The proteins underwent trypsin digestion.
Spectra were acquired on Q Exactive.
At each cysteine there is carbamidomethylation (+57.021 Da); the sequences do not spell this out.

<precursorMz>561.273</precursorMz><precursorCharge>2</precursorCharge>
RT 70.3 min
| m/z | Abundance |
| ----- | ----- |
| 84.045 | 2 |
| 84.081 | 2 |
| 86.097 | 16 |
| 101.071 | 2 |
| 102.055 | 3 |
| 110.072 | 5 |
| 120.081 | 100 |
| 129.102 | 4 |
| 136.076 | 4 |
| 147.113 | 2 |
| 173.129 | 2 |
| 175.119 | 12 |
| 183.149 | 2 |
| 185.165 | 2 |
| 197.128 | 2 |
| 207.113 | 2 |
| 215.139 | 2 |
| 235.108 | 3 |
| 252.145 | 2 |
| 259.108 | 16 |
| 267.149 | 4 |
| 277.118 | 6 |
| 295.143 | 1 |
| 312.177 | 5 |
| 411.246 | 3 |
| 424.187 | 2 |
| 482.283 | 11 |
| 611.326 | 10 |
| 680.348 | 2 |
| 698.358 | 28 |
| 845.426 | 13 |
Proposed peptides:
- [Acetyl]-SFFSEAVHR [0.99]
Modified residues: acetylation on the N-terminus
Molecular formula: C51H72N14O15
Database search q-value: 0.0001
Measured neutral mass: 1120.531 Da
Order not fixed by the main ion series: S1-F2
Marked peaks: 175.119 [y1]; 312.177 [y2]; 411.246 [y3]; 482.283 [y4]; 611.326 [y5]; 698.358 [y6]; 845.426 [y7]; 277.118 [b2]; 424.187 [b3]; 680.348 [y6-H2O]; 259.108 [b2-H2O]; 102.055 [a1]; 207.113 [internal FS-CO]; 235.108 [internal FS]; 267.149 [internal FF-CO]; 295.143 [internal FF]; 84.045 [imm(E-H2O)]; 110.072 [imm(H)]; 120.081 [imm(F)]